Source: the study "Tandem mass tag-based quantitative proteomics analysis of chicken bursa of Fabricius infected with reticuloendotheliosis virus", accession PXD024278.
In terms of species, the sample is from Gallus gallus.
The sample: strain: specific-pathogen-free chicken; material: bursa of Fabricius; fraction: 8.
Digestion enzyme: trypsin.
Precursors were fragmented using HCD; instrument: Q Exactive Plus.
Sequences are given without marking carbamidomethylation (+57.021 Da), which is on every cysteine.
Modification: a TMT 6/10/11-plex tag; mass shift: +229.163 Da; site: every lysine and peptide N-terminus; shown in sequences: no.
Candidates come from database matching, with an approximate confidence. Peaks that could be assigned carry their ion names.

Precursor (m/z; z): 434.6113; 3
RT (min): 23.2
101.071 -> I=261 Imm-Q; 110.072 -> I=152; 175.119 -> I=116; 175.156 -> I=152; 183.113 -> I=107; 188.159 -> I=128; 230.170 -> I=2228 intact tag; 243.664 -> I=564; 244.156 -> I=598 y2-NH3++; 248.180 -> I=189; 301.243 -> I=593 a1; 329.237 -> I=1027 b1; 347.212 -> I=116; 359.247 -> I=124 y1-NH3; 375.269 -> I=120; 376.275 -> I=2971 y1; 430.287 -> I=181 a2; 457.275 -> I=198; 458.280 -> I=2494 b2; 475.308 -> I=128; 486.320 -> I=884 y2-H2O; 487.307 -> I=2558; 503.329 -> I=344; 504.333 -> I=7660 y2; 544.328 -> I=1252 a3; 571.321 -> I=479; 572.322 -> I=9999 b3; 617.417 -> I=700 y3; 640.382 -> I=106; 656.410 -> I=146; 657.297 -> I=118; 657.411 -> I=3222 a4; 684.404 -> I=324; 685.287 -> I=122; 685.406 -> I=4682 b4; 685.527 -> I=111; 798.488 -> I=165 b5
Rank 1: VENLIQK (confident)
Mods: only the fixed ones
Formula: C53[13C]8H106N12[15N]2O16
Calculated monoisotopic mass: 1300.8120 Da
Cleavages seen: 6 of 6
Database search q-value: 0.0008